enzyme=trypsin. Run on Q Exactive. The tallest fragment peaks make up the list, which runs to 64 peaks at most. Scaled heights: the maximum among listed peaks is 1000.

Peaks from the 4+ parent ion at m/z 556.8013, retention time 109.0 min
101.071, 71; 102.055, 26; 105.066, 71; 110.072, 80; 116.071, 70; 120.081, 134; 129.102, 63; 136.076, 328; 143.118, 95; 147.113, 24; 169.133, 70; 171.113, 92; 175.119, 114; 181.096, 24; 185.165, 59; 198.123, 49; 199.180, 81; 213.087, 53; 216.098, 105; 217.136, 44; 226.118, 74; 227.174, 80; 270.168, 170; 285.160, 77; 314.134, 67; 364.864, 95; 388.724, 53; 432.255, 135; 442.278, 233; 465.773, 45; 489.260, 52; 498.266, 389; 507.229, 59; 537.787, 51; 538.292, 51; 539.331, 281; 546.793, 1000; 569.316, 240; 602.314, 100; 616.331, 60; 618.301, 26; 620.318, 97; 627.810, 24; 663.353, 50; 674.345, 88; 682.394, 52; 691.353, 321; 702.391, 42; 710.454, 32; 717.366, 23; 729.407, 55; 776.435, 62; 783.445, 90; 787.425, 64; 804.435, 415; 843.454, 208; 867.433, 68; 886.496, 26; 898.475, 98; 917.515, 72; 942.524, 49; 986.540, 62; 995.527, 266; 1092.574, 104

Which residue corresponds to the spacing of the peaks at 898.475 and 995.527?
For a gap of 97.052, the match is proline (P), with residue mass 97.053.

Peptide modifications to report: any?
Nope.

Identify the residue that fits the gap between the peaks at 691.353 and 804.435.
The distance between the peaks is 113.082, which fits the residue mass of leucine or isoleucine (L/I), 113.084.

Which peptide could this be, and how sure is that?
GGGPTHLAILSQPPDTIHGSLR
P(correct): 99%

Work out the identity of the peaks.
101.071 imm. Q, 110.072 imm. H, 175.119 y1, 198.123 internal QP-CO, 199.180 internal IL-CO, 213.087 internal PD, 216.098 internal SQ, 226.118 internal QP, 227.174 internal IL, 285.160 y5++, 314.134 internal PDT, 364.864 y10+++, 432.255 y4, 489.260 y9-H2O++, 498.266 y9++, 507.229 b6, 537.787 y10-H2O++, 538.292 y10-H2O++ iso1, 546.793 y10++, 569.316 y5, 620.318 b7, 663.353 a8, 682.394 y6, 691.353 b8, 776.435 a9, 783.445 y7, 804.435 b9, 898.475 y8, 917.515 b10, 986.540 b11-H2O, 995.527 y9, 1092.574 y10